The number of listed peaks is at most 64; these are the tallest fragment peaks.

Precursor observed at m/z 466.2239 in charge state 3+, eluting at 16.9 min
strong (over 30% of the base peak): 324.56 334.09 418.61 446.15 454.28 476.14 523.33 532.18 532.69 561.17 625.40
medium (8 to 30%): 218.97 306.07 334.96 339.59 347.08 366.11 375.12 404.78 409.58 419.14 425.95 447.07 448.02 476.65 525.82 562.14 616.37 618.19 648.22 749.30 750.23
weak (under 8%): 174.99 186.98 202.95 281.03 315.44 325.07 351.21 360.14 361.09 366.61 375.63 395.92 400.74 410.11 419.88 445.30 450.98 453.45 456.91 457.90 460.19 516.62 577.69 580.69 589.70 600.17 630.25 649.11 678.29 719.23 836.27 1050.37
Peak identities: y(2) = 218.97; y(3) = 347.08; y(4) = 446.15; y(5) = 561.17; y(5)++ = 281.03; y(6) = 648.22; y(6)++ = 324.56; y(7) = 719.23; y(7)++ = 360.14; y(10)++ = 532.18; y(11)++ = 625.40; b(2) = 334.09; b(5) = 678.29; b(5)++ = 339.59; b(6) = 749.30; b(6)++ = 375.12; b(7) = 836.27; b(7)++ = 418.61; b(8)++ = 476.14; b(9) = 1050.37; b(9)++ = 525.82; b(10)++ = 589.70; b(11)+++ = 425.95; y(10)-H2O++ = 523.33; y(11)-H2O++ = 616.37; b(6)-H2O++ = 366.11; b(9)-H2O++ = 516.62; b(10)-H2O++ = 580.69; a(2) = 306.07; y(4) isotope = 447.07; y(5) isotope = 562.14; y(6) isotope = 649.11; b(6) isotope = 750.23
Best match: FWKTDASDVKPC [99%]
Modified residues: none | Bonds covered: 9 of 11 | Residues whose order the peaks leave open: K3-D5

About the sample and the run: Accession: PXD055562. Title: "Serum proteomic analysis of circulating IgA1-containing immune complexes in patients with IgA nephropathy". The sample originates from Homo sapiens. Digested with trypsin. Spectra were acquired on LTQ Orbitrap Velos. Expect fragment mass errors of up to 0.5 m/z.